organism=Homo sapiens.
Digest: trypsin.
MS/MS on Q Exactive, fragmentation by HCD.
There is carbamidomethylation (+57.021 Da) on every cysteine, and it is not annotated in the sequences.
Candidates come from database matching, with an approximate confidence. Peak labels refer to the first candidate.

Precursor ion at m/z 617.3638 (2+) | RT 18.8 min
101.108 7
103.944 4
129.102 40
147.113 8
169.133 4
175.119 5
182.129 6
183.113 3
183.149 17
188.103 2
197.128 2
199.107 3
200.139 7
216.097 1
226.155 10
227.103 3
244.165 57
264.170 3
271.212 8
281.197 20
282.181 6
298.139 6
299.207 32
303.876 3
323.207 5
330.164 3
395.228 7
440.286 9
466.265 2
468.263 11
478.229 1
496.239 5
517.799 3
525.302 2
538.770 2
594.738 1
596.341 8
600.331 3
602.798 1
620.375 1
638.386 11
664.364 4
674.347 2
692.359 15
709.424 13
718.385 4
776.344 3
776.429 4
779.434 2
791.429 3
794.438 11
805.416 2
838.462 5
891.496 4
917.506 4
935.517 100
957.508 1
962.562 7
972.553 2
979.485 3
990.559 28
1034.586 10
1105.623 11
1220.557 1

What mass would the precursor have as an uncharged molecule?
That works out to 1232.713 Da: (m/z − 1.00728) × 2.

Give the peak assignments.
| m/z | ion |
|---|---|
| 101.108 | a1 |
| 129.102 | y1-H2O |
| 147.113 | y1 |
| 169.133 | internal VP-CO |
| 182.129 | b2-H2O |
| 183.113 | b2-NH3 |
| 197.128 | internal VP |
| 199.107 | internal PT |
| 200.139 | b2 |
| 226.155 | y2-H2O |
| 227.103 | internal PE |
| 244.165 | y2 |
| 271.212 | a3 |
| 281.197 | b3-H2O |
| 282.181 | b3-NH3 |
| 298.139 | internal PEA |
| 299.207 | b3 |
| 395.228 | internal PTPV |
| 440.286 | y4 |
| 468.263 | y9 2+ |
| 496.239 | internal PEAPT |
| 517.799 | y10 2+ |
| 525.302 | b5 |
| 596.341 | b6 |
| 620.375 | y6-H2O |
| 638.386 | y6 |
| 709.424 | y7 |
| 776.429 | b8-H2O |
| 794.438 | b8 |
| 838.462 | y8 |
| 891.496 | b9 |
| 917.506 | y9-H2O |
| 935.517 | y9 |
| 962.562 | a10 |
| 972.553 | b10-H2O |
| 990.559 | b10 |
| 1034.586 | y10 |
| 1105.623 | y11 |

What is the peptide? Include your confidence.
KAVPEAPTPVPK, probability 99%

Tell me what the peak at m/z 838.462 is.
Ion: y8. m/z: 838.462. Corresponds to the last 8 residues (EAPTPVPK), charge 1+.

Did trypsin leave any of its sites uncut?
missed=1; after K1.

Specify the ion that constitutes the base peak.
The peak at m/z 935.517 is the ion y9, which here means the last 9 residues (PEAPTPVPK), charge 1+.

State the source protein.
Titin (TTN, Q8WZ42), residues 11202 to 11213.